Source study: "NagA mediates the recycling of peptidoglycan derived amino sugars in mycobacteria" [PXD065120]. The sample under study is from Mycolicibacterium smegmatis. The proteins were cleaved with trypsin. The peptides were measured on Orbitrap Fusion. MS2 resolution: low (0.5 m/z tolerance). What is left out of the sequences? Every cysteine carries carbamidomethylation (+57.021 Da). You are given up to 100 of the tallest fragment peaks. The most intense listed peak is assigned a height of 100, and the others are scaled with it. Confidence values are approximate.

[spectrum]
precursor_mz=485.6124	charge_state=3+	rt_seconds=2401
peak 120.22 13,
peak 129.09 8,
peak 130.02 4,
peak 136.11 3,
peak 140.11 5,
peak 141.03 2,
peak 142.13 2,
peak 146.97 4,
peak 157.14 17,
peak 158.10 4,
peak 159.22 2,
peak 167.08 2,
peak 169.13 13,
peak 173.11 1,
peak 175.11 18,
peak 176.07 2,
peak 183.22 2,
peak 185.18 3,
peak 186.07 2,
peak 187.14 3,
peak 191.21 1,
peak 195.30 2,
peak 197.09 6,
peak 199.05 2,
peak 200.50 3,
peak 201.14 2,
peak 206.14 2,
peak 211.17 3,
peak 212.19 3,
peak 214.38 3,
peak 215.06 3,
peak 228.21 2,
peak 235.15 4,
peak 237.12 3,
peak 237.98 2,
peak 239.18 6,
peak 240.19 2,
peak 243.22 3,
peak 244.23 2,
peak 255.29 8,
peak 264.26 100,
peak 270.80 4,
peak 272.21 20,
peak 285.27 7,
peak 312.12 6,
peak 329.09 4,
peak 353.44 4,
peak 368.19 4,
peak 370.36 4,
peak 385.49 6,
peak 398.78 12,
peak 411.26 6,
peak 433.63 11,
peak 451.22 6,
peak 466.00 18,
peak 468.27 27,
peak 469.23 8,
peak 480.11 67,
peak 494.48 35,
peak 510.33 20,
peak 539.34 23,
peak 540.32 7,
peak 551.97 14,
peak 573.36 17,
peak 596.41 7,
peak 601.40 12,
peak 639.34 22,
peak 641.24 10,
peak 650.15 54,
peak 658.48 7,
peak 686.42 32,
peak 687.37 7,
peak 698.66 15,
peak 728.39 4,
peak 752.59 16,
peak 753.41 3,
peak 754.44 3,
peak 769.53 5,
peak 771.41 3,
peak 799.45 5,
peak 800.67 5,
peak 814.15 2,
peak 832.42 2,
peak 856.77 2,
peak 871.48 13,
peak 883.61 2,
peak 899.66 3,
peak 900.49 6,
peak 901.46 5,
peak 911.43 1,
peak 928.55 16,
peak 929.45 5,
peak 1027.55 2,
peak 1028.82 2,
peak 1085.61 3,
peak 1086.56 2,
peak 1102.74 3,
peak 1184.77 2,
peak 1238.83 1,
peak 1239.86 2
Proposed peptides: {"RPVDAFLEVRPR": "firm, 99%"}
Modifications: none | Calculated monoisotopic mass: 1453.8154 Da | Precursor error: -0.0 ppm | Share of listed intensity explained: 59% | Neutral mass: 1453.815 Da | Residues the ladder does not order: none
Explained peaks:
mz,ion
120.22,imm F
129.09,a1
157.14,y1-H2O
175.11,y1
264.26,y4 2+
272.21,y2
385.49,y6 2+
411.26,y3-NH3
433.63,y11 3+
451.22,b4-NH3
468.27,b4
469.23,b4 13C
494.48,y8 2+
510.33,y4-NH3
539.34,b5
540.32,b5 13C
551.97,y9 2+
601.40,y10 2+
639.34,y5-NH3
641.24,b11 2+ or y11-H2O 2+
650.15,y11 2+
686.42,b6
687.37,b6 13C
769.53,y6
799.45,b7
928.55,b8
929.45,b8 13C
1027.55,b9
1085.61,y9-NH3
1086.56,y9-NH3 13C
1102.74,y9